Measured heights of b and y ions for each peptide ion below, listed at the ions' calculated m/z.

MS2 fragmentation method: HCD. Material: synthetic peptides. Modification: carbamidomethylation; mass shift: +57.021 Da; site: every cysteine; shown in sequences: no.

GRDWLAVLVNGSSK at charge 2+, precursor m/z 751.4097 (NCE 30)
147.113 41 y1
214.130 7 b2
234.145 59 y2
321.177 23 y3
329.157 25 b3
378.198 64 y4
399.716 13 b7 2+
456.259 24 b8 2+
492.241 84 y5
505.793 8 b9 2+
515.236 6 b4
591.310 53 y6
591.325 53 b11 2+
628.320 27 b5
699.357 43 b6
704.394 56 y7
722.899 7 y13 2+
798.426 96 b7
803.462 22 y8
874.499 29 y9
911.510 79 b8
987.583 12 y10
1010.578 100 b9
1124.621 39 b10
1173.663 11 y11
1181.643 16 b11
1268.675 43 b12
1288.690 9 y12
1355.707 18 b13

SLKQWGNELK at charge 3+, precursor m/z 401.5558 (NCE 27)
147.113 27 y1
201.123 19 b2
252.145 1 y4 2+
260.197 31 y2
280.656 1 y5 2+
322.182 2 b5 2+
329.218 5 b3
350.692 3 b6 2+
389.239 7 y3
437.725 2 y7 2+
457.277 14 b4
472.235 1 b8 2+
501.772 100 y8 2+
503.282 26 y4
558.314 21 y9 2+
560.304 62 y5
643.356 2 b5
700.378 2 b6
746.383 28 y6
814.421 2 b7
874.442 20 y7

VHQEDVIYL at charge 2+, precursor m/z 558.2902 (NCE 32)
132.102 17 y1
237.135 13 b2
295.165 57 y2
365.193 12 b3
494.236 7 b4
609.263 46 b5
708.331 100 b6
821.415 53 b7
984.479 4 b8

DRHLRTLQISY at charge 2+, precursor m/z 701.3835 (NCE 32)
182.081 7 y1
269.113 11 y2
272.135 9 b2
339.693 3 b5 2+
382.197 3 y3
390.217 1 b6 2+
409.194 2 b3
446.759 7 b7 2+
497.290 1 y8 2+
510.789 11 b8 2+
522.278 2 b4
565.819 2 y9 2+
567.331 5 b9 2+
610.847 13 b10 2+
643.870 100 y10 2+
678.379 2 b5
724.388 1 y6
880.489 3 y7
993.573 3 y8
1130.632 13 y9

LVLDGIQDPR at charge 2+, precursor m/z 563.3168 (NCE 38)
175.119 13 y1
213.160 19 b2
272.172 100 y2
387.199 2 y3
441.271 1 b4
457.241 2 y8 2+
515.257 4 y4
628.341 2 y5
685.363 14 y6
800.390 14 y7
913.474 17 y8
1012.542 2 y9

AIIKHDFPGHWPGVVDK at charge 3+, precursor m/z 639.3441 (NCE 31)
147.113 47 y1
185.128 28 b2
262.140 32 y2
361.208 20 y3
469.248 24 y8 2+
517.298 7 y5
546.285 17 y10 2+
558.801 34 b10 2+
614.351 100 y6
619.819 10 y11 2+
651.841 25 b11 2+
677.333 9 y12 2+
678.393 20 b6
728.878 6 b13 2+
745.862 33 y13 2+
778.412 13 b14 2+
800.430 35 y7
809.910 19 y14 2+
825.462 9 b7
866.452 17 y15 2+
979.536 8 b9
1116.595 9 b10

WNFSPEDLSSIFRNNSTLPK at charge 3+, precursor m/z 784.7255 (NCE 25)
147.113 2 y1
244.166 13 y2
301.130 38 b2
357.250 1 y3
448.198 12 b3
535.230 9 b4
682.370 3 y12 2+
738.912 5 y13 2+
796.426 2 y14 2+
860.947 3 y15 2+
909.473 100 y16 2+
952.989 58 y17 2+
1026.523 77 y18 2+
1083.545 19 y19 2+
1103.532 2 b19 2+

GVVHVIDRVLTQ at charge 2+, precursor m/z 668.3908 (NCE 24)
147.076 20 y1
157.097 4 b2
248.124 40 y2
256.166 4 b3
361.208 8 y3
393.224 38 b4
438.756 3 b8 2+
460.277 2 y4
488.290 13 b9 2+
492.293 47 b5
540.812 100 y9 2+
544.832 39 b10 2+
590.346 39 y10 2+
595.356 56 b11 2+
605.377 10 b6
616.378 11 y5
639.880 2 y11 2+
720.404 6 b7
731.405 14 y6
844.489 44 y7
876.505 3 b8
943.557 28 y8
975.573 6 b9
1080.616 11 y9
1088.657 20 b10
1179.684 1 y10
1189.705 7 b11

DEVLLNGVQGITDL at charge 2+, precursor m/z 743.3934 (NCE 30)
132.102 24 y1
245.077 80 b2
247.129 53 y2
344.145 100 b3
348.177 47 y3
457.229 51 b4
518.282 8 y5
570.313 18 b5
646.341 17 y6
684.356 7 b6
741.378 14 b7
745.409 4 y7
840.446 12 b8
916.473 7 y9
1025.526 19 b10
1029.557 5 y10